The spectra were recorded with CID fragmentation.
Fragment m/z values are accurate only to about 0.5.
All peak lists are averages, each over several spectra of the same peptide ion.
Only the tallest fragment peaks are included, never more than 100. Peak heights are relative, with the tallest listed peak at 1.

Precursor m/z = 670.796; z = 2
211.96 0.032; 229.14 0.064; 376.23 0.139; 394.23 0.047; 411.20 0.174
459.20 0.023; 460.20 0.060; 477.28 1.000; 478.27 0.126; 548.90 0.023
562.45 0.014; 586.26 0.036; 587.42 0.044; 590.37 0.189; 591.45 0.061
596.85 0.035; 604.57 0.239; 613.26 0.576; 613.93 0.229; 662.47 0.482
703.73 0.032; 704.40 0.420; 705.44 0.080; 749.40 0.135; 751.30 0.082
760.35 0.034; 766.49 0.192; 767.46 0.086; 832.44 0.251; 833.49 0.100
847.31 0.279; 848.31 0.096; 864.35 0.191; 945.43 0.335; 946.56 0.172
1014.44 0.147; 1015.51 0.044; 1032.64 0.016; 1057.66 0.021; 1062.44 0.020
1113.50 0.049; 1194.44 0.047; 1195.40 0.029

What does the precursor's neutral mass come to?
Evaluating 2 × (m/z − 1.00728) gives 1339.577 Da.

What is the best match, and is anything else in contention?
1. NNS[Phospho]LQNITNDK (confidence 99%)

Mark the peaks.
m/z 211.96: b(2)-NH3
m/z 229.14: b(2)
m/z 376.23: y(3)
m/z 411.20: b(4)-H3PO4
m/z 459.20: y(4)-H2O
m/z 460.20: y(4)-NH3
m/z 477.28: y(4)
m/z 478.27: y(4) M+1
m/z 590.37: y(5)
m/z 591.45: y(5) M+1
m/z 613.93: y(10)^2+
m/z 704.40: y(6)
m/z 705.44: y(6) M+1
m/z 751.30: b(6)
m/z 766.49: b(7)-H3PO4
m/z 767.46: b(7)-H3PO4 M+1
m/z 832.44: y(7)
m/z 833.49: y(7) M+1
m/z 847.31: b(7)-NH3
m/z 848.31: b(7)-NH3 M+1
m/z 864.35: b(7)
m/z 945.43: y(8)
m/z 946.56: y(8) M+1
m/z 1014.44: y(9)-H3PO4
m/z 1015.51: y(9)-H3PO4 M+1
m/z 1062.44: b(9)-NH3
m/z 1194.44: b(10)
m/z 1195.40: b(10) M+1

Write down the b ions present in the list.
b2, b6, b7 and b10.